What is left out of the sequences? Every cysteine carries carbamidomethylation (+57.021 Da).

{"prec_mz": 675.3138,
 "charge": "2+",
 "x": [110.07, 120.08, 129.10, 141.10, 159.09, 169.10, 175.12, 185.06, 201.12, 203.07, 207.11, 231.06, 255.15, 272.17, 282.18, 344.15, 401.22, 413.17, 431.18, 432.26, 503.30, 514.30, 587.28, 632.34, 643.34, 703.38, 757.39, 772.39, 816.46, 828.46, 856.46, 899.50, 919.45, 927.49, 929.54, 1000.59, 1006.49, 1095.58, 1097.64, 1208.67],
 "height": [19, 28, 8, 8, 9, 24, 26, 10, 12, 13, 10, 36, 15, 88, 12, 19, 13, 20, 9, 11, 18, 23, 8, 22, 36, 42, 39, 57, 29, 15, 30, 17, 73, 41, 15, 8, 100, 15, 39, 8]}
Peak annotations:
ion	m/z
F immonium	120.08
y1	175.12
internal-LS	201.12
a2	203.07
b2	231.06
y2-NH3	255.15
y2	272.17
b3	344.15
y3	401.22
b4-H2O	413.17
b4	431.18
y4	514.30
y5	643.34
y6	772.39
y7	919.45
y8	1006.49
Top candidate: DDLSFEELEPR
Chance of being right: 99%
Modified residues: none | Elemental formula: C58H88N14O23 | Monoisotopic mass: 1348.6147 Da | Precursor mass error: -1.2 ppm | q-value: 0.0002 | Taxon: Streptomyces rimosus | Order taken from the database: none

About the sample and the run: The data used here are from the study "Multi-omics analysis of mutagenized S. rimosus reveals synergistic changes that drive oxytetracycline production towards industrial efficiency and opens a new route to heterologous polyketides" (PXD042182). The biological source of the sample is Streptomyces rimosus subsp. rimosus. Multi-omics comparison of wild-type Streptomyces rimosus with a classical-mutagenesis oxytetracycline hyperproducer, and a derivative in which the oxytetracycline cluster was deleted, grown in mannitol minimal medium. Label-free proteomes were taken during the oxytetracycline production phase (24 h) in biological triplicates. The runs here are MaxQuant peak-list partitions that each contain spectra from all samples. Digestion enzyme: trypsin. Which instrument? Q Exactive HF. Fragments with a clear isotope pattern were recalculated as singly charged ions.